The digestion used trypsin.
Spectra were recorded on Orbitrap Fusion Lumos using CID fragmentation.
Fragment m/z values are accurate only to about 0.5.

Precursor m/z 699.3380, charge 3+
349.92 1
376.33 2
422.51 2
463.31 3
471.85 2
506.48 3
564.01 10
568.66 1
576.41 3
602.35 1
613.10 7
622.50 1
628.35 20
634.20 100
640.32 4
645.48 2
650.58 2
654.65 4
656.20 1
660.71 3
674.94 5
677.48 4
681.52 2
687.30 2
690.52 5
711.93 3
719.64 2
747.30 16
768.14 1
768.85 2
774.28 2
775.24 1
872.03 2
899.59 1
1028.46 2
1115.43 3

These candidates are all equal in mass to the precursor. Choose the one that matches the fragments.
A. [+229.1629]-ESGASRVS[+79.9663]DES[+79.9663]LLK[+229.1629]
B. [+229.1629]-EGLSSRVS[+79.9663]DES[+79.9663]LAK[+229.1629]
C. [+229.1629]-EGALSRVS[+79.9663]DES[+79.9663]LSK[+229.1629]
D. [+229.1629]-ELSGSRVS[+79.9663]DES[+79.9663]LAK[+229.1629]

[+229.1629]-EGALSRVS[+79.9663]DES[+79.9663]LSK[+229.1629], candidate C.

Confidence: high, 95%
Explained peaks:
m/z 422.51: b6++
m/z 463.31: y2
m/z 471.85: b7++
m/z 506.48: b8-H3PO4++
m/z 564.01: b9-H3PO4++
m/z 576.41: y3
m/z 613.10: b9++
m/z 628.35: b10-H3PO4++
m/z 645.48: y4-H3PO4
m/z 677.48: b10++
m/z 711.93: b11-H3PO4++
m/z 774.28: y5-H3PO4
m/z 775.24: y5-H3PO4 isotope